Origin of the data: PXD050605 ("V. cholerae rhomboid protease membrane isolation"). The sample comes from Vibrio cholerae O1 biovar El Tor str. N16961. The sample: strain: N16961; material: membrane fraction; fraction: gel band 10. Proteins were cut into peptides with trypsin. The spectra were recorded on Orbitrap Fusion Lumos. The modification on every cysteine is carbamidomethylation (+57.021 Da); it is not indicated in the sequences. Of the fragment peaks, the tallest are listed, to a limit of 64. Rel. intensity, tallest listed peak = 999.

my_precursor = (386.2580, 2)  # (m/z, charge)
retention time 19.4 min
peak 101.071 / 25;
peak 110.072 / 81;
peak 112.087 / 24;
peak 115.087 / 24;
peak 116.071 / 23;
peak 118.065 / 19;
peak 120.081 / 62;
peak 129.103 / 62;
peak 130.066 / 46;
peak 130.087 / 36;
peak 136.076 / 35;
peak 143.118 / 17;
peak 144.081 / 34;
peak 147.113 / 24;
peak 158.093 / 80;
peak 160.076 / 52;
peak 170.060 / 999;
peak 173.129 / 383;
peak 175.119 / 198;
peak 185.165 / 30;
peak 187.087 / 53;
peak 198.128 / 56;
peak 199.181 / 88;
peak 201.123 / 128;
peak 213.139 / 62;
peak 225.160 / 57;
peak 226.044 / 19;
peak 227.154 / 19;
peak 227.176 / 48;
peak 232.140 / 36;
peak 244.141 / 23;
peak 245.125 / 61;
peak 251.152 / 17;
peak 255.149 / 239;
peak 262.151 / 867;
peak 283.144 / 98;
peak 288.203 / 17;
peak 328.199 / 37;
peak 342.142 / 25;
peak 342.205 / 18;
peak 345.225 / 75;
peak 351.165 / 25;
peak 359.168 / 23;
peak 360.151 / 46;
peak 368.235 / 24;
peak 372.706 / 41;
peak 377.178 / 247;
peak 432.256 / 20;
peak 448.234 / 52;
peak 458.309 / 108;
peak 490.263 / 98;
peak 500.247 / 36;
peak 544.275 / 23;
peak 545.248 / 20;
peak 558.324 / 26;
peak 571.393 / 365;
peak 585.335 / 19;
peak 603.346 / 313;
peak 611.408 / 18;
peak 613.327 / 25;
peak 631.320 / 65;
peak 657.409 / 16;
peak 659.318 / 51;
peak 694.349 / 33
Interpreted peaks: y(1) +R at 175.12 | y(2) +G at 232.14 | y(3) +L at 345.23 | y(4) +L at 458.31 | y(5) +I at 571.39 | b(2) +TV at 201.12 | y(1)-NH3 at 158.09 | y(3)-NH3 at 328.20 | a(2) at 173.13 | imm R-NH3 at 112.09
Call: TVILLGR
Match confidence: 0.95
Next best: nothing close
Formula: C35H66N10O9; Mass error: +0.0 ppm; Order not shown by the fragments: T1-V2